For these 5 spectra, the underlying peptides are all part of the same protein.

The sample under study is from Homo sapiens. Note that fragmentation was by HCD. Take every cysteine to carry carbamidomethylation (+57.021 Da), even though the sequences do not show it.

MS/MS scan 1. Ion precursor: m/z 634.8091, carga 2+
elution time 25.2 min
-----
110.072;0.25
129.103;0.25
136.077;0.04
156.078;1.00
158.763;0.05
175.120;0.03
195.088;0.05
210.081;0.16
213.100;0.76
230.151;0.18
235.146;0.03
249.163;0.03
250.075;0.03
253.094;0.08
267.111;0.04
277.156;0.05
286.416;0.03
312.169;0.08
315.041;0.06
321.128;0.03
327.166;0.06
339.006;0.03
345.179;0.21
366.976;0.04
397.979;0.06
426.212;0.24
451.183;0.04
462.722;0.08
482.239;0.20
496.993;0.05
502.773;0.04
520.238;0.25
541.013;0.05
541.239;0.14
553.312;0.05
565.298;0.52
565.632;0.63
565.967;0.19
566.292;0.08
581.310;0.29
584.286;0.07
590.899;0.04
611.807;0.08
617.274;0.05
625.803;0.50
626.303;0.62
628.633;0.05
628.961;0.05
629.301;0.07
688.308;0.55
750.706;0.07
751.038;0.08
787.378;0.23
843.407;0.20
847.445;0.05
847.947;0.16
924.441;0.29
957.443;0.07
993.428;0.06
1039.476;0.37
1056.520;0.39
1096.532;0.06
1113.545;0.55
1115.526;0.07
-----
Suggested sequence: TKDHVFDNVGH
How sure: 99%
Assigned peaks:
-----
110.072;0.25 imm H
129.103;0.25 n/a
136.077;0.04 n/a
156.078;1.00 y1
158.763;0.05 n/a
175.120;0.03 n/a
195.088;0.05 y2-H2O
210.081;0.16 n/a
213.100;0.76 y2
230.151;0.18 b2
235.146;0.03 n/a
249.163;0.03 n/a
250.075;0.03 n/a
253.094;0.08 DH internal
267.111;0.04 n/a
277.156;0.05 n/a
286.416;0.03 n/a
312.169;0.08 y3
315.041;0.06 n/a
321.128;0.03 n/a
327.166;0.06 b3-H2O
339.006;0.03 n/a
345.179;0.21 b3
366.976;0.04 n/a
397.979;0.06 n/a
426.212;0.24 y4
451.183;0.04 n/a
462.722;0.08 y8(2+)
482.239;0.20 b4
496.993;0.05 n/a
502.773;0.04 n/a
520.238;0.25 y9(2+)
541.013;0.05 n/a
541.239;0.14 y5
553.312;0.05 a5
565.298;0.52 n/a
565.632;0.63 n/a
565.967;0.19 n/a
566.292;0.08 n/a
581.310;0.29 b5
584.286;0.07 y10(2+)
590.899;0.04 n/a
611.807;0.08 n/a
617.274;0.05 n/a
625.803;0.50 parent-H2O(2+)
626.303;0.62 parent-NH3(2+)
628.633;0.05 n/a
628.961;0.05 n/a
629.301;0.07 n/a
688.308;0.55 y6
750.706;0.07 n/a
751.038;0.08 n/a
787.378;0.23 y7
843.407;0.20 b7
847.445;0.05 n/a
847.947;0.16 n/a
924.441;0.29 y8
957.443;0.07 b8
993.428;0.06 n/a
1039.476;0.37 y9
1056.520;0.39 b9
1096.532;0.06 n/a
1113.545;0.55 b10
1115.526;0.07 n/a
-----

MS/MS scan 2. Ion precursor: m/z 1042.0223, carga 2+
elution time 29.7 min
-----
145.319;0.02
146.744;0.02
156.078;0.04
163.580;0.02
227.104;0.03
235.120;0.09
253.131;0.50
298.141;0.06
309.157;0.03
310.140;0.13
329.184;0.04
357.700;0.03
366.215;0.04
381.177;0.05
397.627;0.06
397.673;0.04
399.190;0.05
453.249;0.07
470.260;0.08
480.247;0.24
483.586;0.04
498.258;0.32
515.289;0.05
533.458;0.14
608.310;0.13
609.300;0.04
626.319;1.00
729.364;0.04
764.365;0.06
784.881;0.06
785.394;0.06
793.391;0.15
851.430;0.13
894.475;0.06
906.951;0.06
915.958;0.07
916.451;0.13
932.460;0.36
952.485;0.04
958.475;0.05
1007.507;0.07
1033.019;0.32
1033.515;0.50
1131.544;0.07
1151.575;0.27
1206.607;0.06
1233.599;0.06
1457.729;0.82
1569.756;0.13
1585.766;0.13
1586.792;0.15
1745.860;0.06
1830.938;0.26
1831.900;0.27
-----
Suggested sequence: APETVQPGATAQPASSHSLPH
How sure: 99%
Assigned peaks:
-----
145.319;0.02 n/a
146.744;0.02 n/a
156.078;0.04 y1
163.580;0.02 n/a
227.104;0.03 PE internal
235.120;0.09 y2-H2O
253.131;0.50 y2
298.141;0.06 b3
309.157;0.03 n/a
310.140;0.13 n/a
329.184;0.04 TVQ internal
357.700;0.03 n/a
366.215;0.04 y3
381.177;0.05 b4-H2O
397.627;0.06 n/a
397.673;0.04 n/a
399.190;0.05 b4
453.249;0.07 y4
470.260;0.08 n/a
480.247;0.24 b5-H2O
483.586;0.04 n/a
498.258;0.32 b5
515.289;0.05 n/a
533.458;0.14 n/a
608.310;0.13 b6-H2O
609.300;0.04 n/a
626.319;1.00 b6
729.364;0.04 y15(2+)
764.365;0.06 y7
784.881;0.06 y16-NH3(2+)
785.394;0.06 n/a
793.391;0.15 y16(2+)
851.430;0.13 b9
894.475;0.06 n/a
906.951;0.06 b19-H2O(2+)
915.958;0.07 b19(2+)
916.451;0.13 b19(2+) iso1
932.460;0.36 y9
952.485;0.04 b10
958.475;0.05 n/a
1007.507;0.07 n/a
1033.019;0.32 parent-H2O(2+)
1033.515;0.50 parent-NH3(2+)
1131.544;0.07 n/a
1151.575;0.27 b12
1206.607;0.06 n/a
1233.599;0.06 n/a
1457.729;0.82 y15
1569.756;0.13 n/a
1585.766;0.13 y16
1586.792;0.15 n/a
1745.860;0.06 n/a
1830.938;0.26 n/a
1831.900;0.27 n/a
-----

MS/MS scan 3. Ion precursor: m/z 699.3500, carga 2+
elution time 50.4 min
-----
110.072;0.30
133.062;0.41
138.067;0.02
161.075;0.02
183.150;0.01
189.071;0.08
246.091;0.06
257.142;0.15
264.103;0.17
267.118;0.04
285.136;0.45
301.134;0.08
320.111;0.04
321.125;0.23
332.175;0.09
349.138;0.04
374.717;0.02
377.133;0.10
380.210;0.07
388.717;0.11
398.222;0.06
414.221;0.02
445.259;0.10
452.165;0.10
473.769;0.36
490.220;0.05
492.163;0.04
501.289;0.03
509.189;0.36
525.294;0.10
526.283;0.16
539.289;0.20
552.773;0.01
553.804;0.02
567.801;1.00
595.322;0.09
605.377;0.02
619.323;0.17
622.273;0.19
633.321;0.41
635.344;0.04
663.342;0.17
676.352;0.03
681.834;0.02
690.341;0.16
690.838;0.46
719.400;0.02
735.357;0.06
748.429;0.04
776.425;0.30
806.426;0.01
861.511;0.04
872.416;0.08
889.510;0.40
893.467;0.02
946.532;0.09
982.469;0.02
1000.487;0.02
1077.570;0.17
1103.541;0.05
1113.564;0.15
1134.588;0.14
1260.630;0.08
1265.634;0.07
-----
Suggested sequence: HFLQHLLGMGMN
How sure: 99%
Assigned peaks:
-----
110.072;0.30 imm H
133.062;0.41 y1
138.067;0.02 n/a
161.075;0.02 GM-CO internal
183.150;0.01 n/a
189.071;0.08 GM internal
246.091;0.06 y2-H2O
257.142;0.15 a2
264.103;0.17 y2
267.118;0.04 n/a
285.136;0.45 b2
301.134;0.08 n/a
320.111;0.04 MGM internal
321.125;0.23 y3
332.175;0.09 n/a
349.138;0.04 n/a
374.717;0.02 n/a
377.133;0.10 GMGM internal
380.210;0.07 b3-H2O
388.717;0.11 b6(2+)
398.222;0.06 b3
414.221;0.02 n/a
445.259;0.10 b7(2+)
452.165;0.10 y4
473.769;0.36 b8(2+)
490.220;0.05 n/a
492.163;0.04 y5-NH3
501.289;0.03 n/a
509.189;0.36 y5
525.294;0.10 n/a
526.283;0.16 b4
539.289;0.20 b9(2+)
552.773;0.01 n/a
553.804;0.02 n/a
567.801;1.00 b10(2+)
595.322;0.09 n/a
605.377;0.02 n/a
619.323;0.17 n/a
622.273;0.19 y6
633.321;0.41 b11(2+)
635.344;0.04 a5
663.342;0.17 b5
676.352;0.03 n/a
681.834;0.02 n/a
690.341;0.16 parent-H2O(2+)
690.838;0.46 parent-NH3(2+)
719.400;0.02 n/a
735.357;0.06 y7
748.429;0.04 a6
776.425;0.30 b6
806.426;0.01 n/a
861.511;0.04 a7
872.416;0.08 y8
889.510;0.40 b7
893.467;0.02 n/a
946.532;0.09 b8
982.469;0.02 n/a
1000.487;0.02 n/a
1077.570;0.17 b9
1103.541;0.05 n/a
1113.564;0.15 y10
1134.588;0.14 b10
1260.630;0.08 y11
1265.634;0.07 b11
-----

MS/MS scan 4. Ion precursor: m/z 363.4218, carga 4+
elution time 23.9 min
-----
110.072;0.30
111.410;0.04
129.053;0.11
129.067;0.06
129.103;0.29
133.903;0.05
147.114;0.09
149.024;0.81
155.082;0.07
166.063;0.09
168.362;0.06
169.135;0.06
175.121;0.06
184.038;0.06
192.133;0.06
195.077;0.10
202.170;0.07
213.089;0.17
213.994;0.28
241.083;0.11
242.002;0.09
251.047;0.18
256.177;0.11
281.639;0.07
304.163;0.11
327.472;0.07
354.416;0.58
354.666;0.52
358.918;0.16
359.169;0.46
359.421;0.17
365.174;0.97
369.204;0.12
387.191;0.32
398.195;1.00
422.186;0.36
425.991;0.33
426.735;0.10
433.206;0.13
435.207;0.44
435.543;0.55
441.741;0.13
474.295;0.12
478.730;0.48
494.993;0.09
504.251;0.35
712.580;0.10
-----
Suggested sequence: EEVHIDSHAEER
How sure: 99%
Assigned peaks:
-----
110.072;0.30 imm H
111.410;0.04 n/a
129.053;0.11 n/a
129.067;0.06 n/a
129.103;0.29 n/a
133.903;0.05 n/a
147.114;0.09 n/a
149.024;0.81 n/a
155.082;0.07 n/a
166.063;0.09 n/a
168.362;0.06 n/a
169.135;0.06 n/a
175.121;0.06 y1
184.038;0.06 n/a
192.133;0.06 n/a
195.077;0.10 n/a
202.170;0.07 n/a
213.089;0.17 n/a
213.994;0.28 n/a
241.083;0.11 b2-H2O
242.002;0.09 n/a
251.047;0.18 n/a
256.177;0.11 n/a
281.639;0.07 n/a
304.163;0.11 y2
327.472;0.07 n/a
354.416;0.58 n/a
354.666;0.52 n/a
358.918;0.16 parent-H2O(4+)
359.169;0.46 parent-NH3(4+)
359.421;0.17 parent-NH3(4+) iso1
365.174;0.97 y9(3+)
369.204;0.12 n/a
387.191;0.32 n/a
398.195;1.00 y10(3+)
422.186;0.36 y7(2+)
425.991;0.33 n/a
426.735;0.10 n/a
433.206;0.13 y3
435.207;0.44 n/a
435.543;0.55 n/a
441.741;0.13 n/a
474.295;0.12 n/a
478.730;0.48 y8(2+)
494.993;0.09 n/a
504.251;0.35 y4
712.580;0.10 n/a
-----

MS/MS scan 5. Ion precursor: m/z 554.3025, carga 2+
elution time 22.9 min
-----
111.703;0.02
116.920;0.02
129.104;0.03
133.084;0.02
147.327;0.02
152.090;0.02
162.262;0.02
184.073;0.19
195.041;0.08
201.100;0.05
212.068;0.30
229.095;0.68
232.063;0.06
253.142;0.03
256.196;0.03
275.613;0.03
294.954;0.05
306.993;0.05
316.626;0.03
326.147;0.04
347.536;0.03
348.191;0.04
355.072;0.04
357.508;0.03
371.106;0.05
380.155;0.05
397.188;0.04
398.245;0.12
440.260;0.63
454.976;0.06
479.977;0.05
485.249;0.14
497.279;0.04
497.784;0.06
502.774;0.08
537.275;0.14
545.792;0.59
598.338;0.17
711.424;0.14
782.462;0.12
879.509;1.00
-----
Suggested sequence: NNPALLHSNK
How sure: 99%
Assigned peaks:
-----
111.703;0.02 n/a
116.920;0.02 n/a
129.104;0.03 y1-H2O
133.084;0.02 n/a
147.327;0.02 n/a
152.090;0.02 n/a
162.262;0.02 n/a
184.073;0.19 n/a
195.041;0.08 n/a
201.100;0.05 a2
212.068;0.30 b2-NH3
229.095;0.68 b2
232.063;0.06 n/a
253.142;0.03 n/a
256.196;0.03 n/a
275.613;0.03 n/a
294.954;0.05 n/a
306.993;0.05 n/a
316.626;0.03 n/a
326.147;0.04 b3
347.536;0.03 n/a
348.191;0.04 y3
355.072;0.04 n/a
357.508;0.03 n/a
371.106;0.05 n/a
380.155;0.05 b4-NH3
397.188;0.04 b4
398.245;0.12 n/a
440.260;0.63 y8(2+)
454.976;0.06 n/a
479.977;0.05 n/a
485.249;0.14 y4
497.279;0.04 y9(2+)
497.784;0.06 n/a
502.774;0.08 n/a
537.275;0.14 n/a
545.792;0.59 parent-NH3(2+)
598.338;0.17 y5
711.424;0.14 y6
782.462;0.12 y7
879.509;1.00 y8
-----

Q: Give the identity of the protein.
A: SHC-transforming protein 4 (SHC4, Q6S5L8).

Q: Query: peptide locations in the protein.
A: HFLQHLLGMGMN (180-191), EEVHIDSHAEER (358-369), APETVQPGATAQPASSHSLPH (496-516), TKDHVFDNVGH (582-592), NNPALLHSNK (621-630).

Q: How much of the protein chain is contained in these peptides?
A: They cover 10% of the protein, 66 of its 630 residues.